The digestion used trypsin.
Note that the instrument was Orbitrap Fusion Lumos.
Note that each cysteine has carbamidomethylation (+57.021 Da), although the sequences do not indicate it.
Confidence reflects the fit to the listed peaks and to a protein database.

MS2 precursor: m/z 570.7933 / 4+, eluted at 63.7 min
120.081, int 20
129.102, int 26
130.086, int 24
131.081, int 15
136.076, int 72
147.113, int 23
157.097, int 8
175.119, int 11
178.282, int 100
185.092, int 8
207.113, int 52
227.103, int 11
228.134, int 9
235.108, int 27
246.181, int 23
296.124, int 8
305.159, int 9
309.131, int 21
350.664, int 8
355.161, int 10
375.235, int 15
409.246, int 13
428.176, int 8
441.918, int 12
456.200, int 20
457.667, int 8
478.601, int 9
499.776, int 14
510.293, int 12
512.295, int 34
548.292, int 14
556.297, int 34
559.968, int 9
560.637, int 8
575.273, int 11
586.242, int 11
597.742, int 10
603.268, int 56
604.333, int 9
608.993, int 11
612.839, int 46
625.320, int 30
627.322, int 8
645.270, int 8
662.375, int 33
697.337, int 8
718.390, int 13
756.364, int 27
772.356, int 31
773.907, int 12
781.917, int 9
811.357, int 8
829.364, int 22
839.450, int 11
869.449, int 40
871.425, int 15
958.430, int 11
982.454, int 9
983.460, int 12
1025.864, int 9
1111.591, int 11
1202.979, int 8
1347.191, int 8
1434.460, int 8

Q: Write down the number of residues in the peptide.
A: Residue count: 19.

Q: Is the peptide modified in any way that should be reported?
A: Modifications to report: none.

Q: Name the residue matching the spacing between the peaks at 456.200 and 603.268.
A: The residue matching the gap of 147.068 is phenylalanine (F), residue mass 147.068.

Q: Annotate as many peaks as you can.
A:
175.12 → y1
375.24 → y3
512.30 → y4
627.32 → y5
756.36 → y6
869.45 → y7
1111.59 → y9
556.30 → y9(2+)
612.84 → y10(2+)
662.38 → y11(2+)
441.92 → y11(3+)
839.45 → y14(2+)
559.97 → y14(3+)
608.99 → y15(3+)
309.13 → b3
456.20 → b4
603.27 → b5
350.66 → b6(2+)
829.36 → b7
305.16 → y5-H2O(2+)
781.92 → y13-H2O(2+)
586.24 → b5-NH3
811.36 → b7-H2O
575.27 → a5
227.10 → internal PE
228.13 → internal QV
355.16 → internal PEQ
120.08 → immonium F

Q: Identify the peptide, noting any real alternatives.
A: NGHFFPEQVLNKIEDHSIR
Match probability: 0.99

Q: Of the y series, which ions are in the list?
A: y1, y3, y4, y5, y6, y7, y9, y10, y11, y14 and y15.

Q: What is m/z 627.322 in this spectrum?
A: m/z 627.322 is due to y5, that is, the last 5 residues (DHSIR), charge 1+.